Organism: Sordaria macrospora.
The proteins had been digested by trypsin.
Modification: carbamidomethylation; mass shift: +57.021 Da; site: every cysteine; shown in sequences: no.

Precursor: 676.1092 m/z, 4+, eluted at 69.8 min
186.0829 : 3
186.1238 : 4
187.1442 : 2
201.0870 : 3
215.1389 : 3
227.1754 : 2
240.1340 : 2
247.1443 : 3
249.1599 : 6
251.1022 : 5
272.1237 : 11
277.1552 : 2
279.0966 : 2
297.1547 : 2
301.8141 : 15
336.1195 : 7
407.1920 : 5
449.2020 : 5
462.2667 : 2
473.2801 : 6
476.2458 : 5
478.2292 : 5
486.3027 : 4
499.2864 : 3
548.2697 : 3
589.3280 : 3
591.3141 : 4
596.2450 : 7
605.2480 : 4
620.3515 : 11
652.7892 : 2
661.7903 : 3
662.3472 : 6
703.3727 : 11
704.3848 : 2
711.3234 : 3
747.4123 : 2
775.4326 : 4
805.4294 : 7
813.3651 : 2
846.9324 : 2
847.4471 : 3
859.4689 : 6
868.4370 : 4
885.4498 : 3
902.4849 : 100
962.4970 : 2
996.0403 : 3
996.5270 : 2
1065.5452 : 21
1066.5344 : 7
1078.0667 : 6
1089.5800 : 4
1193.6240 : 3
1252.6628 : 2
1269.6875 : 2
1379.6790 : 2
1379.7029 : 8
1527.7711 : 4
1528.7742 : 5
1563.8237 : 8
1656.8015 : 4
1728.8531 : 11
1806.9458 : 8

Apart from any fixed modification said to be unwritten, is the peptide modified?
No, none to report.

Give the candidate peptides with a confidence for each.
VGDYLYGKLEALGEKYPGQFANLR, fairly confident

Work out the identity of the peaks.
y8 at 902.48, y9 at 1065.55, y5 at 620.35, b3 at 272.12, b13 at 1379.70, y14 at 1563.82, y7 at 805.43, internal GDY at 336.12, y4 at 473.28, internal YL-CO at 249.16, internal GEKY at 478.23, internal GDYL at 449.20, internal DY-CO at 251.10, internal GK at 186.12, y8-NH3 at 885.45, b6 at 711.32, b5 at 548.27, internal EA at 201.09, y18 2+ at 996.04, y10 at 1193.62, y15 2+ at 846.93, internal YL at 277.16, internal DY at 279.10, internal LYGK at 462.27